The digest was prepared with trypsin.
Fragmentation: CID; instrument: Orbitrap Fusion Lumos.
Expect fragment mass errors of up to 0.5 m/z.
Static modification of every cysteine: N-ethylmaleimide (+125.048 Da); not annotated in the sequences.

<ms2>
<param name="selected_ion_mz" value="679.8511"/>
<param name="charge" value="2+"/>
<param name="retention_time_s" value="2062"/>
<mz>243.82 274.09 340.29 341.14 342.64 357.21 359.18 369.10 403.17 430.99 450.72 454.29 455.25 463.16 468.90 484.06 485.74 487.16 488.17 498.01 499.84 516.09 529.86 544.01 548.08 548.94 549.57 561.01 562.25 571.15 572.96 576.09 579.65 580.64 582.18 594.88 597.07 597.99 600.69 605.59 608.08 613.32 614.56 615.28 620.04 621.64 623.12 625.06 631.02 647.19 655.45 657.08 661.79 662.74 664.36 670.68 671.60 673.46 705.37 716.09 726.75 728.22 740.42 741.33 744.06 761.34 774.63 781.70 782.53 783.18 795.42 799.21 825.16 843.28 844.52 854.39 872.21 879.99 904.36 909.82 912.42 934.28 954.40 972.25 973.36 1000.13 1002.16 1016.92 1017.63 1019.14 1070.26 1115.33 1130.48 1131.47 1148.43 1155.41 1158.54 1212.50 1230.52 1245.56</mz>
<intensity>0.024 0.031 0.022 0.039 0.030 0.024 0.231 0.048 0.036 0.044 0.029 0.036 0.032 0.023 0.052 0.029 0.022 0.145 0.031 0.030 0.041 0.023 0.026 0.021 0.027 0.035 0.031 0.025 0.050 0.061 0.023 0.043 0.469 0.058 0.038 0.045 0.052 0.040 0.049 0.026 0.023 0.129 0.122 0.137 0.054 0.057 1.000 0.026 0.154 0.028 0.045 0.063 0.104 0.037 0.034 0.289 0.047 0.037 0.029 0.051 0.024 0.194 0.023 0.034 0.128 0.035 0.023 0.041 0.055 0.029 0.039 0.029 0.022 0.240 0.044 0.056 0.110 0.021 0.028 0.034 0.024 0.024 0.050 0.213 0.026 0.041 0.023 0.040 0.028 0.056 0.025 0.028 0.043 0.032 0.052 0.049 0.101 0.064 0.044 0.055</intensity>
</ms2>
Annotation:
y4: 487.16
y5 +Q: 615.28
y6 +I: 728.22
y7 +D: 843.28
y8 +E: 972.25
y9 +W: 1158.54
y9^2: 579.65
y10 +S: 1245.56
y10^2: 623.12
b4: 516.09
b5 +D: 631.02
b6 +I: 744.06
b7 +Q: 872.21
b10 +KPD: 1212.50
y8-18: 954.40
b3-18: 369.10
b4-18: 498.01
y3 or a3: 359.18
prec-18^2: 670.68
y8 13C: 973.36
Match: ISWEDIQKPDK (0.99)
Theoretical neutral mass: 1357.6878 Da
Precursor error: -0.1 ppm
Backbone bonds with an ion: 8 of 10
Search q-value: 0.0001
Neutral mass: 1357.688 Da